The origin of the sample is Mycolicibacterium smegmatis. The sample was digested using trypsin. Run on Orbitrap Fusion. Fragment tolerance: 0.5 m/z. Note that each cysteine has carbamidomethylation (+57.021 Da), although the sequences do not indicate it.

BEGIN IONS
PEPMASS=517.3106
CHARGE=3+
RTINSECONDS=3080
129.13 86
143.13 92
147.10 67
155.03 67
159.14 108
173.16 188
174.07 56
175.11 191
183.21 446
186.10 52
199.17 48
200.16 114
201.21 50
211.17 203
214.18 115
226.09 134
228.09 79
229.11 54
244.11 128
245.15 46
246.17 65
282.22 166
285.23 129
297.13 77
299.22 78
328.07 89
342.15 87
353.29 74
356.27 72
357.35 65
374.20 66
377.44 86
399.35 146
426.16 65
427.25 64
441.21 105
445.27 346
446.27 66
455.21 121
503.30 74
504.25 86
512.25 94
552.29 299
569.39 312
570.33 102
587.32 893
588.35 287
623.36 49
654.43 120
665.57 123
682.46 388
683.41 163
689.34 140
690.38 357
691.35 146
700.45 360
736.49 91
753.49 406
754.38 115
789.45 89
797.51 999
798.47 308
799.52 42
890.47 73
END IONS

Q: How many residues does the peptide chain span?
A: 15 residues in total.

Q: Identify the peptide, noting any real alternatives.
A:
1) KINVNLAPLAAAQAR (confident, 99%)

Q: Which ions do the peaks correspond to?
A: y1 (175.11); a2 (214.18); y2 (246.17); b5++ (285.23); y3 (374.20); b7++ (377.44); y8++ (399.35); y4 (445.27); y4 iso1 (446.27); b4 (455.21); b5-NH3 (552.29); b5 (569.39); y6 (587.32); y6 iso1 (588.35); a6 (654.43); b6 (682.46); b6 iso1 (683.41); y7 (700.45); b7-NH3 (736.49); b7 (753.49); b7 iso1 (754.38); y8 (797.51); y8 iso1 (798.47)